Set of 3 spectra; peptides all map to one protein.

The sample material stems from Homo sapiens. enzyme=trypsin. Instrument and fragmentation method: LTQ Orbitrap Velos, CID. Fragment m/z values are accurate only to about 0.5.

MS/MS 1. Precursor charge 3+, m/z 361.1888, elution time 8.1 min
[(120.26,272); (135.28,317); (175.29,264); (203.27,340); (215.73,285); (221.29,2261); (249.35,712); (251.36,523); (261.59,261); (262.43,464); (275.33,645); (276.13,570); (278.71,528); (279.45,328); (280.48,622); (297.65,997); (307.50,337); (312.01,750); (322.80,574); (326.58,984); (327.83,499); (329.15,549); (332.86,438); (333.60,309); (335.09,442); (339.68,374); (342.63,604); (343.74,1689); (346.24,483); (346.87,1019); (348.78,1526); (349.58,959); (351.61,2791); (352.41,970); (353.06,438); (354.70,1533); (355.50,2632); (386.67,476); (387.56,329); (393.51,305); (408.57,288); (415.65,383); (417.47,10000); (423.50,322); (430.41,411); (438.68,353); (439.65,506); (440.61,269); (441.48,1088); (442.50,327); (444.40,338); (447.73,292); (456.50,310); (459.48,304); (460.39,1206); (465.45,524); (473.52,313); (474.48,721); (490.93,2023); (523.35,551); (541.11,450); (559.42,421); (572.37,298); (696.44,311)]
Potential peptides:
* TFHHVYSGK(+6) | 0.99
Matched peaks:
m/z 417.47: y7++
m/z 355.50: precursor-H2O+++
m/z 221.29: a2
m/z 490.93: y8++
m/z 348.78: y6++
m/z 460.39: y4
m/z 249.35: b2
m/z 523.35: b4
m/z 559.42: y5
m/z 696.44: y6
m/z 120.26: Imm-F

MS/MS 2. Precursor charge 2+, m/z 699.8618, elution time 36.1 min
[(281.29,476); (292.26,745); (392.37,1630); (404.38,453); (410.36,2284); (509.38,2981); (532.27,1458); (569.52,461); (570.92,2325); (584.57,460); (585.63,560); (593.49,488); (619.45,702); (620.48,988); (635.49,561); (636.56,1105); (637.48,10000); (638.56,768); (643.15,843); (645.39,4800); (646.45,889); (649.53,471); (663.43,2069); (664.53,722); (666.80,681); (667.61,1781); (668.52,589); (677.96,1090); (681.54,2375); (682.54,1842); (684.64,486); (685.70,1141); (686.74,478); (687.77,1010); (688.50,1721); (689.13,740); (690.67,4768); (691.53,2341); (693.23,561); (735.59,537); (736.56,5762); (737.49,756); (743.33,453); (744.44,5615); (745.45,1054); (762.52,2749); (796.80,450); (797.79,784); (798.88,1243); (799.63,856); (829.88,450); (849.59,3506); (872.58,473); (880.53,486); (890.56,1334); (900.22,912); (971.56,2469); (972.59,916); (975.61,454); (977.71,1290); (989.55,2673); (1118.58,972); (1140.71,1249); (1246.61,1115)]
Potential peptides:
* EEYQLVQVEQK(+6) | 0.99
Matched peaks:
m/z 637.48: y5
m/z 736.56: y6
m/z 744.44: b6-H2O
m/z 645.39: b5-H2O
m/z 690.67: precursor-H2O++
m/z 849.59: y7
m/z 509.38: y4
m/z 762.52: b6
m/z 989.55: b8
m/z 971.56: b8-H2O
m/z 570.92: y9++
m/z 410.36: y3
m/z 663.43: b5
m/z 392.37: y3-H2O
m/z 532.27: b4-H2O
m/z 890.56: b7
m/z 977.71: y8
m/z 1140.71: y9
m/z 1246.61: b10
m/z 620.48: y5-NH3
m/z 1118.58: b9
m/z 646.45: b5-H2O M+1
m/z 638.56: y5 M+1
m/z 737.49: y6 M+1
m/z 664.53: b5 M+1
m/z 619.45: y5-H2O
m/z 281.29: y2
m/z 872.58: b7-H2O
m/z 404.38: b3-H2O

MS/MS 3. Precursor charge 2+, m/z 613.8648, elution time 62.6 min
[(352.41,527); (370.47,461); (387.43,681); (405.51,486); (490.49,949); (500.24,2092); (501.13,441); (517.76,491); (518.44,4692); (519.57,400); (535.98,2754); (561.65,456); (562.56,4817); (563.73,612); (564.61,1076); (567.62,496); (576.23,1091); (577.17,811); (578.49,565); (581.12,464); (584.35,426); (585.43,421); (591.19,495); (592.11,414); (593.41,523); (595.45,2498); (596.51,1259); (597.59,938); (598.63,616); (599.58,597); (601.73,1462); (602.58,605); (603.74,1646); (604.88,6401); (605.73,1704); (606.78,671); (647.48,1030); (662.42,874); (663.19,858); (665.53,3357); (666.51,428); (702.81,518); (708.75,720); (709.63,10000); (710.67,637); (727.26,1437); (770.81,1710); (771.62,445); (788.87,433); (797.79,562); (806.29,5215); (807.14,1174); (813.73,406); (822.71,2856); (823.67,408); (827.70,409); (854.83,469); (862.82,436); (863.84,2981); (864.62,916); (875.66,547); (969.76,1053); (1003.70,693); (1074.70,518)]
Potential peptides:
* GVTFLFPIQAK(+6) | 0.99
Matched peaks:
m/z 709.63: y6
m/z 604.88: precursor-H2O++
m/z 562.56: y5
m/z 518.44: b5
m/z 665.53: b6
m/z 822.71: y7
m/z 535.98: y9++
m/z 969.76: y8
m/z 647.48: b6-H2O
m/z 490.49: a5
m/z 1003.70: b9
m/z 387.43: b4-H2O
m/z 710.67: y6 M+1
m/z 563.73: y5 M+1
m/z 875.66: b8
m/z 352.41: y3
m/z 1074.70: b10
m/z 405.51: b4
m/z 666.51: b6 M+1
m/z 823.67: y7 M+1
m/z 519.57: b5 M+1

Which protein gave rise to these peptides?
Nucleolar RNA helicase 2 (DDX21, Q9NR30).

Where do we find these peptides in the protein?
GVTFLFPIQAK (205-215), TFHHVYSGK (216-224), EEYQLVQVEQK (545-555).

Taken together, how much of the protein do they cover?
Together they cover 31 out of 783 residues (4%).